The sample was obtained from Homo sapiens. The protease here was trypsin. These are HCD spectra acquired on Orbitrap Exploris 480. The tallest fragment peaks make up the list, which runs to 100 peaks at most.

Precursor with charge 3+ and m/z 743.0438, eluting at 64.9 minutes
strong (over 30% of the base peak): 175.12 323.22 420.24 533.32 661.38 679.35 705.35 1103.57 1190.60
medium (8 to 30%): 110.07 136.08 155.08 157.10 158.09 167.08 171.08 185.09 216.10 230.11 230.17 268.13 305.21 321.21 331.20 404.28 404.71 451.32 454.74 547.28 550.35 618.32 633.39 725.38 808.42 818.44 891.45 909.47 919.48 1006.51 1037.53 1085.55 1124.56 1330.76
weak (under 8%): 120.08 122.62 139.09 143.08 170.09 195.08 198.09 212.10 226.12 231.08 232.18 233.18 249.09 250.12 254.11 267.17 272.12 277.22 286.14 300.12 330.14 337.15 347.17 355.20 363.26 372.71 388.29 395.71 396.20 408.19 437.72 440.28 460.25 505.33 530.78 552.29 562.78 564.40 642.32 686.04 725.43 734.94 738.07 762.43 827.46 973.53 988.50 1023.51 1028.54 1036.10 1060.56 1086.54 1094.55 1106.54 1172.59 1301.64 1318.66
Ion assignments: y1 +R (175.12); y3 +GD (347.17); y4 +L (460.25); y5 +S (547.28); y6 +A (618.32); y7 +S (705.35); y8 +L (818.44); y12 (1190.60); y13 +Q (1318.66); b1 +[+304.2071]-D (420.24); b2 +I (533.32); b3 +Q (661.38); b4 +M[+15.9949] (808.42); b5 +T (909.47); b6 +Q (1037.53); y1-NH3 (158.09); y3-NH3 (330.14); y12-H2O (1172.59); y13-NH3 (1301.64); b5-H2O (891.45); b6-CH4SO (973.53); a2 (505.33); a3 (633.39); int(PS-CO) (157.10); int(PS-H2O) (167.08); int(PS) (185.09); int(TQ-H2O) (212.10); int(TQ) (230.11); int(M[+15.9949]T-H2O) (231.08); int(M[+15.9949]T) (249.09); int(PSS-H2O) (254.11); int(TPS-H2O) (268.13); int(PSS) (272.12); int(TPS) (286.14); intact tag (305.21)
Match: [+304.2071]-DIQM[+15.9949]TQTPSSLSASLGDR
Probability correct: 98%
Modifications: a TMTpro tag on the N-terminus and oxidation on M4; Elemental formula: C85[13C]7H156N24[15N]2O35S; Calculated monoisotopic mass: 2226.1123 Da; Mass error: -1.2 ppm; Explained intensity: 50%; Bond coverage: 13 of 17; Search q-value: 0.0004